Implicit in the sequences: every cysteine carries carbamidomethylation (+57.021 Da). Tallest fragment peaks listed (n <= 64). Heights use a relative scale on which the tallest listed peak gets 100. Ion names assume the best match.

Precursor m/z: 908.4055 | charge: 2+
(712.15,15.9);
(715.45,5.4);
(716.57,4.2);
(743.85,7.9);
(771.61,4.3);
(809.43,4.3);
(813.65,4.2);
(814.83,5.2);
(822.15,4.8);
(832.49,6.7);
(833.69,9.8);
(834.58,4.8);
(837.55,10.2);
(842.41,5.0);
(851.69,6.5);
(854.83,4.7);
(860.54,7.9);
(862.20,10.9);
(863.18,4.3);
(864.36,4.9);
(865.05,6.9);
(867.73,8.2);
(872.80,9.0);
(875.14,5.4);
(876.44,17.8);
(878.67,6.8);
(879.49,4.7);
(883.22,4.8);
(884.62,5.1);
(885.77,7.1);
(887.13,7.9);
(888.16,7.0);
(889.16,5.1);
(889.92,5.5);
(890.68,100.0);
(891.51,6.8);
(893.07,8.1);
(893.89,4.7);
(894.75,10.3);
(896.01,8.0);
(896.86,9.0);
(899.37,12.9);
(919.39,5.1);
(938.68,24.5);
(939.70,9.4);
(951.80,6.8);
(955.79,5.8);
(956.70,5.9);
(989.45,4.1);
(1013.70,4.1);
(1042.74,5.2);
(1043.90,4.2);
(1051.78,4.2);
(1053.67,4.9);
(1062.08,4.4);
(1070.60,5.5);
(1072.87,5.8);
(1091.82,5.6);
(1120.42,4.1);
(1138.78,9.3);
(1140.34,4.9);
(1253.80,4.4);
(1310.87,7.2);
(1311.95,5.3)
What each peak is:
837.55 y7
938.68 y8 +T
1051.78 y9 +I
1138.78 y10 +S
1253.80 y11 +D
1310.87 y12 +G
878.67 b8
860.54 b8-H2O
879.49 b8 13C
939.70 y8 13C
1311.95 y12 13C
Best hit: FTEQGDSITFDGEVDR
Conf.: high
Not ruled out: none close
Modified residues: none; Chemical formula: C77H114N20O31; Error: +0.3 ppm; Bond coverage: 6 of 15; From protein: glucose-6-phosphate 1-epimerase (SELMODRAFT_135984, D8SVX7); Position in protein: 202-217; Protein's organism: Selaginella moellendorffii; Measured neutral mass: 1814.796 Da; Order taken from the database: F1-Q4, F10-R16

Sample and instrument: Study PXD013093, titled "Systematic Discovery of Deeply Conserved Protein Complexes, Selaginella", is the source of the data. Material from Selaginella moellendorffii was analysed. Recorded for this sample: run type: fraction series; material: green tissue; extract: native protein extract, size exclusion chromatography; fraction: SEC fraction 30. The proteins had been digested by trypsin. Acquired on Orbitrap Fusion Lumos. Low-resolution MS/MS; allow 0.5 m/z on fragment masses.